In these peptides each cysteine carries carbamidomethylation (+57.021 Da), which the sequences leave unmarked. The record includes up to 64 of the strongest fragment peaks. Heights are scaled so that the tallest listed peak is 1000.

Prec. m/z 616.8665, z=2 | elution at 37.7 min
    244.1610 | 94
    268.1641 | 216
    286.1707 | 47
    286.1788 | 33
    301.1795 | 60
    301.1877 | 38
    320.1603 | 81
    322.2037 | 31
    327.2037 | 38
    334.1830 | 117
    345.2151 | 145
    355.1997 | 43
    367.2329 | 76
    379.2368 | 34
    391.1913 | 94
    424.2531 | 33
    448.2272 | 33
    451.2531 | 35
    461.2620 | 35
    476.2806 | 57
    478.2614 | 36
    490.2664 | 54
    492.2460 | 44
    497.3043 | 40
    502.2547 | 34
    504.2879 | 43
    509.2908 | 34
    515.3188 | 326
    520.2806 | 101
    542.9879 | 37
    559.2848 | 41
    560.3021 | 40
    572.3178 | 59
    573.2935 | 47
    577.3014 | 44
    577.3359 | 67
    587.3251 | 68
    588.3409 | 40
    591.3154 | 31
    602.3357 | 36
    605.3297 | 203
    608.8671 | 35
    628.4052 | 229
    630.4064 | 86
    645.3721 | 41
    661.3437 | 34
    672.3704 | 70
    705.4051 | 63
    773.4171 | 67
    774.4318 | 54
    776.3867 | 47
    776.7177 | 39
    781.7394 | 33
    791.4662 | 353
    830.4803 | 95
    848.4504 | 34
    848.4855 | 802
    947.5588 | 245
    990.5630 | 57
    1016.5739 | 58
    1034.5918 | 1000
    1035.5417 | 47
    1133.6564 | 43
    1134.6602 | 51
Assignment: VVSVGYLGLTPK - almost certain
Modifications: none | Chemical formula: C58H97N13O16 | Calculated mass: 1231.7176 Da | Mass error: +0.7 ppm | Intensity explained: 69% | Backbone bonds with an ion: 9 of 11 | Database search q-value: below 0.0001 | Species: Caulobacter vibrioides | Order not fixed by the main ion series: G8-L9, P11-K12
Annotation: 244.1610 [y2+], 345.2151 [y3+], 515.3188 [y5+], 628.4052 [y6+], 791.4662 [y7+], 848.4855 [y8+], 947.5588 [y9+], 1034.5918 [y10+], 1133.6564 [y11+], 286.1788 [b3+], 605.3297 [b6+], 327.2037 [y3-H2O+], 497.3043 [y5-H2O+], 774.4318 [y7-NH3+], 830.4803 [y8-H2O+], 1016.5739 [y10-H2O+], 509.2908 [y10-NH3++], 268.1641 [b3-H2O+], 367.2329 [b4-H2O+], 424.2531 [b5-H2O+], 587.3251 [b6-H2O+], 577.3359 [a6+], 320.1603 [internal VGY], 1134.6602 [y11+ iso1]

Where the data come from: Taxonomy: Caulobacter vibrioides NA1000. Sample details: strain: NA1000; material: whole cells. Enzyme: trypsin. The measurements were made on timsTOF Pro.